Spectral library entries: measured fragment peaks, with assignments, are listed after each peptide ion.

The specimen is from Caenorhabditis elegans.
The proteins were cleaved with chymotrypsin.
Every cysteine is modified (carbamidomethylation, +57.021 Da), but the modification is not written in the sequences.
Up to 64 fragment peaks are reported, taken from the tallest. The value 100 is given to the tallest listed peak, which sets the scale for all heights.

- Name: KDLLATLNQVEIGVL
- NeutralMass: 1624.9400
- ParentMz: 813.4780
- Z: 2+
  m/z (Th)   Relative Annotation
   157.097       23.0     int GV
   171.113       10.5     int IG
   187.144        5.6  int TL-CO
   197.129       12.0 int TL-H2O
   197.165        6.4
   215.139       15.0     int TL
   225.124       10.7
   225.160        4.1
   226.083        6.6
   228.135        4.9     int LN
   229.119       16.7     int DL
   231.171       22.6        y_2
   243.109       19.4     int NQ
   254.149        4.3
   270.182       10.7    y_3-H2O
   282.145        4.9 int EIG-H2O
   284.198        4.1
   288.192        4.8        y_3
   300.156        7.3    int EIG
   303.170        9.8
   315.167        4.6
   325.151        4.6
   331.166        4.2
   339.166        6.8
   342.177        6.9    int NQV
   342.203        5.8    int DLL
   346.210        4.1
   353.218        6.3
   356.194        6.6    int LNQ
   357.214       19.8        b_3
   399.225        4.4   int VEIG
   401.276        5.8        y_4
   410.241        5.2
   435.259        4.5     b_8 2+
   440.253        5.2
   443.773        5.5
   457.243       10.0   int TLNQ
   470.298       20.4        b_4
   471.222       11.2   int NQVE
   523.325        4.8    b_5-H2O
   526.314        8.4
   528.279        6.1
   541.336       27.0        b_5
   556.313        5.3
   584.306        5.1
   603.012       19.2
   624.372       16.2    b_6-H2O
   642.383       25.3        b_6
   737.457        7.8    b_7-H2O
   755.467       29.9        b_7
   852.482        7.7    b_8-NH3
   869.510       17.5        b_8
   886.536        6.2
   979.558       12.2    b_9-H2O
   983.544        4.4
   997.569      100.0        b_9
  1068.639        4.1       a_10
  1079.614        6.4   b_10-NH3
  1096.637       29.7       b_10
  1112.602        5.8
  1208.663        8.8   b_11-NH3
  1225.679       43.9       b_11
  1339.764        4.9
  1395.785       11.7       b_13
Assignment confidence: high, 99%

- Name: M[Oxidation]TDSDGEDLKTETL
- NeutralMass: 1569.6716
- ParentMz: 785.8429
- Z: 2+
  m/z (Th)   Relative Annotation
   132.102       23.3        y_1
   136.062       15.5
   136.076       21.0
   141.102       35.1
   143.081       51.2
   157.097       32.1
   166.053       20.7
   169.097       76.1
   185.092       31.8  b_2-CH4SO
   185.129       15.1
   199.071       21.0
   201.123       18.3
   203.102       16.6
   213.087       17.2
   214.119      100.0
   221.096       56.0        a_2
   229.118       17.4
   231.080       14.8    b_2-H2O
   231.098       38.3
   233.150       66.2        y_2
   240.134       94.4
   242.187       12.7
   245.077       18.1
   249.091       76.2        b_2
   254.078       16.8
   279.134       69.5
   282.109       15.9
   283.176       18.8
   302.081       16.4
   302.099       33.8    int DGE
   311.172       82.4
   314.135       15.8 int TET-H2O
   320.092       16.0
   332.145       19.0    int TET
   344.145       42.2
   346.108       17.3    b_3-H2O
   348.072       13.3
   353.157       22.9
   354.214       32.6
   364.118       30.2        b_3
   382.209       45.7
   387.188       15.3
   415.183       19.6   int GEDL
   417.126       27.4   int DGED
   424.195       62.5
   439.103       21.4
   442.230       20.1
   453.246       29.6
   486.148       26.6
   504.157       17.7
   523.262       17.3
   544.317       12.9
   573.324       17.4    y_5-H2O
   591.336       59.4        y_5
   619.185       24.0
   644.326       16.2
   704.421       18.0        y_6
   773.371       14.9
   819.449       19.1        y_7
   961.414       16.4
  1005.506       13.8        y_9
  1120.533       14.0       y_10
  1207.565       17.2       y_11
  1322.596       17.6       y_12
Assignment confidence: high, 99%

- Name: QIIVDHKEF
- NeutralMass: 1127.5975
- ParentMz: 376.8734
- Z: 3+
  m/z (Th)   Relative Annotation
   110.071       40.1 H immonium
   120.081       95.2 F immonium
   129.066       32.4
   129.103       39.0
   155.093        3.2
   155.118        3.7
   166.087       27.2        y_1
   169.134        8.1
   185.165       33.8
   187.108        4.6
   196.145      100.0
   199.181        9.2
   213.160        5.7
   214.155       13.9        a_2
   224.140       58.0    b_2-H2O
   225.099       15.7
   231.113        5.2
   235.083        7.7
   240.135       14.5
   248.151       11.4
   252.110        3.0
   253.094       62.2
   266.162       41.5
   270.120        3.2
   276.156        8.1
   277.119       11.4    y_2-H2O
   281.089        3.9
   334.152       10.7
   337.224       32.4    b_3-H2O
   346.152        5.0
   352.162       23.0    int VDH
   363.178       10.2
   381.188       23.7    int DHK
   395.205       10.5    int HKE
   413.215       11.8
   423.224       28.8        y_3
   436.292        6.1    b_4-H2O
   437.251        7.3
   462.247        8.2
   465.246        5.5   int IVDH
   480.257       15.1   int VDHK
   492.221        9.2
   510.232       25.4   int DHKE
   514.278       10.0
   528.242        6.2
   542.274        4.9    y_4-H2O
   551.319       22.3    b_5-H2O
   560.284       31.2        y_4
   573.279        3.1
   575.331        3.7
   591.289        8.2
   593.342        8.6
   594.259        4.3
   609.300       15.2
   627.311        5.0
   639.280        4.4
   657.300        4.6    y_5-H2O
   675.310       27.4        y_5
   704.372        3.0
   740.394        3.4
   752.509        5.2
   774.379       15.8        y_6
   816.474        4.3    b_7-H2O
   887.463        4.3        y_7
Assignment confidence: high, 99%

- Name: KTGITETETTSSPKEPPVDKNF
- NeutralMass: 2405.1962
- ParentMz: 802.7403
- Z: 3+
  m/z (Th)   Relative Annotation
   166.086       10.7        y_1
   169.134       14.4
   195.113        9.0     int PP
   203.103       10.0     int TT
   209.093        8.1
   212.139       10.1    b_2-H2O
   213.087        7.0 int TE-H2O
   221.092        9.6
   226.119       24.3
   226.155       41.3     int PK
   230.150       10.3        b_2
   231.098       15.2     int TE
   244.130       24.5     int DK
   246.077       14.7
   263.103       19.6    y_2-NH3
   280.130       12.3        y_2
   294.182       12.6    int PPV
   312.157       13.2    int PVD
   314.135       15.3
   337.188        9.3 int PKE-H2O
   342.130        7.6
   355.198       21.9    int PKE
   372.262       13.3        a_4
   382.245        8.2    b_4-H2O
   400.257        9.5        b_4
   408.226       16.9        y_3
   409.209       49.3   int PPVD
   426.237        9.4
   442.229        7.1   int SPKE
   483.291        7.6    b_5-H2O
   484.241       10.8
   537.305       55.9  int PPVDK
   571.327        7.0
   630.346        8.8        b_6
   633.339       12.4
   634.322        9.0
   648.373        9.9 int PKEPPV
   651.350       10.5 int PPVDKN
   719.372        8.9        y_6
   742.371        8.2
   763.395       16.8
   771.406        9.8
   786.894       15.9 b_15-H2O 2+
   798.414       10.2    y_7-H2O
   816.428      100.0        y_7
   832.437        7.0        a_8
   860.438       19.0        b_8
   891.493       13.6
   943.455        8.8
   961.472       19.3
  1131.557       12.6   b_11-H2O
  1149.566       11.7       b_11
  1170.618       16.5       y_10
  1191.544       18.7
  1200.580        7.6
  1218.589       25.6   b_12-H2O
  1236.598       25.3       b_12
  1361.644       10.3
  1462.686        8.9
  1572.780       13.2   b_15-H2O
  1590.790       55.8       b_15
  1687.851       13.3       b_16
  1883.963       12.0       b_18
  1998.994        9.4       b_19
Assignment confidence: high, 99%

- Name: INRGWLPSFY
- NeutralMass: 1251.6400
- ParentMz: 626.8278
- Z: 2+
  m/z (Th)   Relative Annotation
   120.081       68.2 F immonium
   129.102        3.1
   130.065        3.5
   136.076       17.2 Y immonium
   156.665        1.8
   157.097        9.2  int PS-CO
   159.092        2.0 W immonium
   165.054       15.4
   166.086        4.2
   167.081       20.5 int PS-H2O
   170.542        2.0
   182.081       31.2        y_1
   184.108        3.4
   184.474        1.7
   185.092       19.5     int PS
   202.119        2.5
   207.113       10.2  int SF-CO
   214.822        2.3
   228.134        3.7        b_2
   235.107       10.4     int SF
   282.418        1.9
   283.142        2.2
   286.983        1.9
   304.164        3.2
   314.150       18.6 int PSF-H2O
   329.150       34.4        y_2
   332.161        9.8    int PSF
   348.700        3.2
   350.171        2.8
   356.716        7.0
   370.713        2.9     b_6 2+
   384.236       11.5        b_3
   392.218        2.8
   405.243        6.1
   406.217        2.2
   419.240        4.4     b_7 2+
   441.258        4.1        b_4
   458.285        2.9
   460.305        4.3
   465.751        5.7
   467.230        2.7
   496.272        2.3
   513.235       18.3        y_4
   513.281        3.2
   518.668        2.6
   582.316        8.3
   599.342       22.8
   610.310        7.6    b_5-NH3
   712.427       99.9        a_6
   723.397        4.7    b_6-NH3
   740.421      100.0        b_6
   842.471        5.8
   878.504        3.4
   894.499        5.0
   896.511       36.5        a_8
   906.495       46.0    b_8-H2O
   924.506       36.4        b_8
   930.493        3.5
   940.489        3.1
   956.512        3.1
   974.513        2.7
  1043.578       35.5        a_9
  1071.576       12.3        b_9
  1139.563        4.2        y_9
Assignment confidence: high, 99%

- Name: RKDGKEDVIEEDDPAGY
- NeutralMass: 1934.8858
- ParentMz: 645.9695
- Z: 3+
  m/z (Th)   Relative Annotation
   165.055       32.0
   169.097        9.6     int PA
   182.081       79.0        y_1
   193.097       37.4
   196.061        3.2
   201.124        5.5
   213.087        5.4     int DP
   215.139        5.8  int IE-CO
   226.119        8.2    int PAG
   230.114        5.0
   239.103       59.4        y_2
   241.082        5.5 int EE-H2O
   242.150        8.3
   243.134       18.5     int IE
   259.093        4.3     int EE
   260.161        8.3
   269.125        5.7
   284.125        3.5    int DPA
   287.136        3.8
   342.094        4.9
   344.146        4.0    int EDV
   351.167        9.9
   356.110        6.8
   369.178        7.4
   386.205        4.0
   400.230       14.8        b_3
   407.194       12.1        y_4
   453.126        4.5
   471.136        7.6
   471.756        3.4
   489.148        5.8   int EEDD
   497.237        3.5
   563.307        3.7
   585.347        3.7        b_5
   589.318        3.8
   602.232        4.6
   714.393        6.3        b_6
   829.418       32.0        b_7
   900.493        8.3        a_8
   910.472        3.9    b_8-H2O
   928.486       41.8        b_8
   957.443        3.8
   985.506        4.1
   997.509        6.5
  1013.575       22.5        a_9
  1041.571       33.6        b_9
  1054.531        6.5
  1068.587        3.2
  1096.575        7.7
  1142.619        5.5       a_10
  1170.614       22.6       b_10
  1209.658        4.7
  1273.681        4.5
  1299.548        3.4
  1299.657        6.3       b_11
  1396.670        5.3   b_12-H2O
  1398.616        3.2
  1414.682       22.3       b_12
  1493.691        4.5
  1511.700       26.3   b_13-H2O
  1529.709      100.0       b_13
  1555.721        3.8
  1626.762        4.0       b_14
  1697.798        8.8       b_15
Assignment confidence: high, 99%